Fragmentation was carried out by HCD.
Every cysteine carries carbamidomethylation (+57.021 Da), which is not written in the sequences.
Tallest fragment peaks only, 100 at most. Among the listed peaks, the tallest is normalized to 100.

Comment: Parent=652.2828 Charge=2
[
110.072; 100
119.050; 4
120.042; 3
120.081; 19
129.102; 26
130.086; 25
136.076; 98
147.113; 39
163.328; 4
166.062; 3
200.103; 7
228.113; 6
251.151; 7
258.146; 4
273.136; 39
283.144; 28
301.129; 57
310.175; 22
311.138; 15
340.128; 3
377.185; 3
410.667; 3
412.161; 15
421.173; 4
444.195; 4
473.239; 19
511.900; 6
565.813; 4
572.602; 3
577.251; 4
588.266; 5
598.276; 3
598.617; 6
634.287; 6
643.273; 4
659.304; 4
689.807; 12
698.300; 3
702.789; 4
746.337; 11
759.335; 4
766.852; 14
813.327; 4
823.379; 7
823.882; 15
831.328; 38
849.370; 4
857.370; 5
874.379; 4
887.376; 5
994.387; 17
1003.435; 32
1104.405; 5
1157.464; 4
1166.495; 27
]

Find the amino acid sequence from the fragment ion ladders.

Precursor at m/z 652.2828 and 2+, hence neutral mass 1302.551 Da.

y ladder, read from the C-terminal end, beginning with water plus a proton (19.018):
y1 147.113: +128.095 = K
y2 310.175: +163.062 = Y
y3 473.239: +163.064 = Y
y4 588.266: +115.027 = D
y5 659.304: +71.038 = A
y6 746.337: +87.033 = S
y8 1003.435: +257.098 = possibly A + W, or C(+57.02) + P, or E + Q (order not shown)
y9 1166.495: +163.060 = Y
From the final y ion to the whole peptide (MH+): 137.06 = H

The b ladder begins at 1.007 (a proton) and is read from the N-terminus:
b2 301.129: +300.122 = possibly H + Y, or N + W (order not shown)
b(n) 831.328: +530.199 = unidentified residues
b(n) 994.387: +163.059 = Y
b(n) 1157.464: +163.077 = Y
MH+ less water exceeds the last b ion by 128.08, corresponding to K

Reading, N- to C-terminus: HY[257.098]SADYYK (unresolved stretches are given as masses).

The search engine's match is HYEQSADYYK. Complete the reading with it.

EQ accounts for the 257.098 gap (calc. 257.101).
The peptide's calculated mass is 1302.552 Da.

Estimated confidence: 99%
Labelled peaks: [(110.072, "imm(H)"), (136.076, "imm(Y)"), (301.129, "b_2"), (147.113, "y_1"), (273.136, "a_2"), (831.328, "b_7"), (1003.435, "y_8"), (1166.495, "y_9"), (129.102, "y_1-H2O"), (130.086, "y_1-NH3"), (310.175, "y_2"), (473.239, "y_3"), (994.387, "b_8"), (412.161, "b_3-H2O"), (746.337, "y_6"), (588.266, "y_4"), (857.370, "y_7-NH3"), (1157.464, "b_9"), (421.173, "int(YEQ)"), (643.273, "precursor-H2O^2+"), (659.304, "y_5")]